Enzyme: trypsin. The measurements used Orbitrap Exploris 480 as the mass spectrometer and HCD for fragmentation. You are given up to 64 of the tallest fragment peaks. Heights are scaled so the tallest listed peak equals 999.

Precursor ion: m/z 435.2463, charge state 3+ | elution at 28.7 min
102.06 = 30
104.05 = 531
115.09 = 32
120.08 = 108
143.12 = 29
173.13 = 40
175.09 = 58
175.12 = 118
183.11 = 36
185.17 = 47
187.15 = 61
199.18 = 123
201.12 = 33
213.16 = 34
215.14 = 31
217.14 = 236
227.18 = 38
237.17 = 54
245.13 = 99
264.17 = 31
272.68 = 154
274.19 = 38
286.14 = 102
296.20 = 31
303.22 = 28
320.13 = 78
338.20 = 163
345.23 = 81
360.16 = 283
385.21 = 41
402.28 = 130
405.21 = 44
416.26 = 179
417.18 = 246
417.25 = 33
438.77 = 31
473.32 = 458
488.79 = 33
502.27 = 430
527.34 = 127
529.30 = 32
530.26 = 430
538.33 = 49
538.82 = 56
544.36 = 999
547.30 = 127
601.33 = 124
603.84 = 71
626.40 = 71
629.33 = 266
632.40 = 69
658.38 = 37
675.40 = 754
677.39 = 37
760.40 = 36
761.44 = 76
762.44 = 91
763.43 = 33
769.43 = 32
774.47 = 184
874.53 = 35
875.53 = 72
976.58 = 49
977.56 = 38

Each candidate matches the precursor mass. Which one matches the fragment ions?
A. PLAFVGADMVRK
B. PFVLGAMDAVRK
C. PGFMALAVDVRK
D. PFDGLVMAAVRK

Result: D, PFDGLVMAAVRK. Series b and y, matched ions: 4 for A, 6 for B, 3 for C and 15 for D.

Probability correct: 0.99
What each peak is: M immonium 104.05, F immonium 120.08, int LV-CO 185.17, int LV 213.16, a2 217.14, y4^2 237.17, b2 245.13, y5-NH3^2 264.17, y5^2 272.68, int DGL 286.14, y2 303.22, int FDG 320.13, y6^2 338.20, b3 360.16, int DGLV 385.21, y3 402.28, b4 417.18, y4 473.32, a5 502.27, y5-NH3 527.34, b5 530.26, y5 544.36, a6 601.33, y11^2 603.84, b6 629.33, y6-NH3 658.38, y6 675.40, y7 774.47